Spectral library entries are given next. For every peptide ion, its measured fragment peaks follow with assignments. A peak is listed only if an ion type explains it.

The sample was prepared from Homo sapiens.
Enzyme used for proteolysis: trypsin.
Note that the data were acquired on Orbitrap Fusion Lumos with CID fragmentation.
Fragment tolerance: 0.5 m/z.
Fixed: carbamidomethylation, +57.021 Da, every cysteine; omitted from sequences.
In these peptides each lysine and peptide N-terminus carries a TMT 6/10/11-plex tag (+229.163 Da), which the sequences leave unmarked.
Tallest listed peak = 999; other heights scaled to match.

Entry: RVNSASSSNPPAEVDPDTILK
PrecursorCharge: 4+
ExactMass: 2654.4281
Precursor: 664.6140
productMz: [376.29, 489.35, 490.33, 509.76, 566.93, 602.37, 615.38, 699.50, 713.95, 763.83, 813.70, 871.14, 915.51, 1018.78, 1027.80, 1084.34]
height: [337, 999, 197, 159, 200, 70, 52, 83, 78, 112, 123, 589, 80, 315, 259, 189]
assignment: ["y1", "y2", "y2 M+1", "b8^2+", "b9^2+", "y3", "b10^2+", "b12^2+", "y11^2+", "b13^2+", "b14^2+", "b15^2+", "y6", "b18-18^2+ or b8", "b18^2+", "b19^2+"]
Confidence: secure

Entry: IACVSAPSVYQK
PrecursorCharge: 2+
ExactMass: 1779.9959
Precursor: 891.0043
productMz: [343.18, 376.27, 574.35, 667.42, 673.47, 760.52, 813.43, 831.43, 853.72, 881.81, 950.53, 951.70, 1021.58, 1096.53, 1108.53, 1114.66, 1207.56, 1367.65, 1405.67, 1438.65]
height: [129, 173, 104, 367, 173, 313, 333, 407, 120, 170, 999, 104, 173, 101, 463, 100, 109, 293, 135, 381]
assignment: ["b1", "y1", "b3", "y3", "b4", "b5", "b6-18", "b6", "y5", "precursor-18^2+", "y6", "y6 M+1", "y7", "b9-18", "y8", "b9", "y9", "y10", "b11", "y11"]
Confidence: secure